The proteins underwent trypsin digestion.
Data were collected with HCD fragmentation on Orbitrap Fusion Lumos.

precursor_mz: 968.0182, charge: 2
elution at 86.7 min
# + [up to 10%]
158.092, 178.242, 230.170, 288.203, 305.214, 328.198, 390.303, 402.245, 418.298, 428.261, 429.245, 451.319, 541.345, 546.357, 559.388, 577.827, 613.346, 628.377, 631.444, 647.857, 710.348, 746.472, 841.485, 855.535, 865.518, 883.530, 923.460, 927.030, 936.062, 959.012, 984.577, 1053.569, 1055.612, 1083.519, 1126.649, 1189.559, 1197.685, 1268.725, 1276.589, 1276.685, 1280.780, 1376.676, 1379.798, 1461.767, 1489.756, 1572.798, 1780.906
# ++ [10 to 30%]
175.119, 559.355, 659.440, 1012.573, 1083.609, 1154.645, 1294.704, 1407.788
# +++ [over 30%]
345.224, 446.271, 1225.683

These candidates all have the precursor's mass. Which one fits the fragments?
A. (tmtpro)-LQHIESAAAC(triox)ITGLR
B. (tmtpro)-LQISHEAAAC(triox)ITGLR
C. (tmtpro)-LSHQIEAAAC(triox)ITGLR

Candidate B, (tmtpro)-LQISHEAAAC(triox)ITGLR.

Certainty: fairly high, 90%
Fragment annotation:
446.271  y4
345.224  y3
1225.683  b9
559.355  y5
175.119  y1
1154.645  b8
1012.573  b6
1083.609  b7
659.440  b3
546.357  b2
288.203  y2
746.472  b4
418.298  b1
883.530  b5
428.261  y4-H2O
984.577  a6
429.245  y4-NH3
305.214  tag ion
855.535  a5
613.346  b9++
390.303  a1
710.348  y6
959.012  p-H2O++
1489.756  b11
1126.649  a8
631.444  a3
541.345  y5-H2O
577.827  b8++
1055.612  a7
1376.676  b10
865.518  b5-H2O
328.198  y3-NH3
1572.798  b12-H2O
158.092  y1-NH3
1197.685  a9
923.460  y9
1189.559  y11
1276.589  y12
1461.767  a11